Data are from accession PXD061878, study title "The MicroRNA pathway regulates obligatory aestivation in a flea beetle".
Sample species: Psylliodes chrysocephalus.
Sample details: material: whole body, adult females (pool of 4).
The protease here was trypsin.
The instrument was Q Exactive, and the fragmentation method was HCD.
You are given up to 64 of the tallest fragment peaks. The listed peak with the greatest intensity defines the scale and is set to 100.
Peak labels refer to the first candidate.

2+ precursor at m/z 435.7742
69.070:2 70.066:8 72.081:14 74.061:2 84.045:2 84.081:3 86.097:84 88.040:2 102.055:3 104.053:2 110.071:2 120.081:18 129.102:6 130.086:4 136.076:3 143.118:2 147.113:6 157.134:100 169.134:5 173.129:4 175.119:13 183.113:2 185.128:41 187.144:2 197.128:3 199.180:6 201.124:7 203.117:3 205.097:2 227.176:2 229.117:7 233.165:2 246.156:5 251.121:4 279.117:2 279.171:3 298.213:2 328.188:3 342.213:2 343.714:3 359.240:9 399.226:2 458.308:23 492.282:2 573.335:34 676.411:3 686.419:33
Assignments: y1 = 175.119, y2 = 246.156, y3 = 359.240, y4 = 458.308, y5 = 573.335, y6 = 686.419, y6²⁺ = 343.714, b2 = 185.128, b3 = 298.213, y3-NH3 = 342.213, a2 = 157.134, int(II-CO) = 199.180, int(ID-CO) = 201.124, int(II) = 227.176, int(ID) = 229.117, int(IDV) = 328.188, int(DVLA) = 399.226, imm(V) = 72.081, imm(L/I) = 86.097, imm(D) = 88.040
Proposed sequence: AIIDVLAR - 99%
Elemental formula: C39H71N11O11; Monoisotopic mass: 869.5335 Da; Matched intensity: 80%; Bond coverage: 6 of 7; Protein: Annexin (PSYICH_LOCUS8750, A0A9P0GAD9); Location: 43-50